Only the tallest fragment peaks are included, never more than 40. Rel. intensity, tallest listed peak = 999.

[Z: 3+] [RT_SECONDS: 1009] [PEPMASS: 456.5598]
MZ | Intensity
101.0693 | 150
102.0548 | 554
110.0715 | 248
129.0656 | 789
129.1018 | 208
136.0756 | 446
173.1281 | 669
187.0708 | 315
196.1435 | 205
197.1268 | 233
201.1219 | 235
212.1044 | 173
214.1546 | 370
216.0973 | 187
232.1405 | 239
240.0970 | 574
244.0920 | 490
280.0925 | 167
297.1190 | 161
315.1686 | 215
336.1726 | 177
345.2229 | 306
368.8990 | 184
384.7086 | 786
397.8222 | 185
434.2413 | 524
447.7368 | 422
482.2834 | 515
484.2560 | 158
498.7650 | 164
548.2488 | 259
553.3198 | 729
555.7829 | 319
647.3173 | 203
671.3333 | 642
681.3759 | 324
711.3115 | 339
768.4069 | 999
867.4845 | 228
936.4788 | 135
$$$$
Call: EQGGEVSQAHLGR
Est. probability: 0.99
Elemental formula: C55H90N20O21
Intensity explained: 56%
Bond coverage: 9 of 12
Taxon: Homo sapiens
Ion assignments:
232.14,y2
345.22,y3
482.28,y4
553.32,y5
681.38,y6
768.41,y7
384.71,y7++
867.48,y8
434.24,y8++
498.77,y9++
555.78,y11++
240.10,b2-H2O
297.12,b3-H2O
102.05,a1
187.07,internal-GE
216.10,internal-SQ
244.09,internal-GGE
315.17,internal-VSQ
101.07,imm. Q
110.07,imm. H

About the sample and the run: Species of origin: Homo sapiens. Digestion of the proteins employed trypsin. The technique used to fragment the peptides was HCD.